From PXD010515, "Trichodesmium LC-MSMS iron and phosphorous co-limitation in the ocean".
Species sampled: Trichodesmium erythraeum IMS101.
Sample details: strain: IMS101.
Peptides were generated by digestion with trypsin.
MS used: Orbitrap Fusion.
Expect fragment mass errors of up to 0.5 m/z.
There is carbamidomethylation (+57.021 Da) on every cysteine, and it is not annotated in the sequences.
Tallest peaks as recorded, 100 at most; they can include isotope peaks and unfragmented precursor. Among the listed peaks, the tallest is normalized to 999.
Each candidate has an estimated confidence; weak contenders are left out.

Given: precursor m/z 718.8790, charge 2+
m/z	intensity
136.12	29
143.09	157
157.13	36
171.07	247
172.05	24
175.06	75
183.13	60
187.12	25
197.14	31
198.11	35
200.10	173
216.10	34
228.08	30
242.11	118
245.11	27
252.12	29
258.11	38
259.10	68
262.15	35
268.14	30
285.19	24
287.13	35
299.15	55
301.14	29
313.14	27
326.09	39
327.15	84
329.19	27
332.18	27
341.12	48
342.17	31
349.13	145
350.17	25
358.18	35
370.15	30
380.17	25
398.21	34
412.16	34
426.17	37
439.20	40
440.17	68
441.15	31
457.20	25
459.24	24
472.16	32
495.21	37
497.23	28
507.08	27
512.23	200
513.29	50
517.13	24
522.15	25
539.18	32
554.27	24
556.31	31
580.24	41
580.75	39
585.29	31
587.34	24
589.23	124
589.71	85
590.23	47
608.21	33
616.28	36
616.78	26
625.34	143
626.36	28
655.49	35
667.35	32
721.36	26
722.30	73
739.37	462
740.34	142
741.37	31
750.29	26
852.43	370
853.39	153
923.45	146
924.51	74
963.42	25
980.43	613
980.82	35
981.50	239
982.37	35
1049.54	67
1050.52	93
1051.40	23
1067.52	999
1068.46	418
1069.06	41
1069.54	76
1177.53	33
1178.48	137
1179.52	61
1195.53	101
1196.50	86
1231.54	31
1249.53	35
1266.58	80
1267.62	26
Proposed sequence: GLAQSGAINLYSSR (99%)
Modified residues: none
Elemental formula: C61H101N19O21
Calculated monoisotopic mass: 1435.7419 Da
Intensity explained: 72%
Bonds covered: 12 of 13
Protein match: Extracellular solute-binding protein, family 1 (Tery_3377, Q10Z45)
Location: 29-42
Peak annotations:
m/z 175.06: y1
m/z 262.15: y2
m/z 349.13: y3
m/z 512.23: y4
m/z 625.34: y5
m/z 739.37: y6
m/z 852.43: y7
m/z 923.45: y8
m/z 980.43: y9
m/z 1067.52: y10
m/z 1195.53: y11
m/z 1266.58: y12
m/z 171.07: b2
m/z 242.11: b3
m/z 370.15: b4
m/z 457.20: b5
m/z 585.29: b7
m/z 157.13: y1-18
m/z 245.11: y2-17
m/z 332.18: y3-17
m/z 495.21: y4-17
m/z 721.36: y6-18
m/z 722.30: y6-17
m/z 963.42: y9-17
m/z 1049.54: y10-18
m/z 1050.52: y10-17
m/z 1177.53: y11-18
m/z 1178.48: y11-17
m/z 589.23: y11-18^2
m/z 439.20: b5-18
m/z 440.17: b5-17
m/z 497.23: b6-17
m/z 143.09: a2
m/z 136.12: imm. Y
m/z 350.17: y3 M+1
m/z 513.29: y4 M+1
m/z 626.36: y5 M+1
m/z 740.34: y6 M+1
m/z 853.39: y7 M+1
m/z 924.51: y8 M+1
m/z 1051.40: y10-17 M+1
m/z 1068.46: y10 M+1
m/z 1179.52: y11-17 M+1
m/z 1196.50: y11 M+1
m/z 1267.62: y12 M+1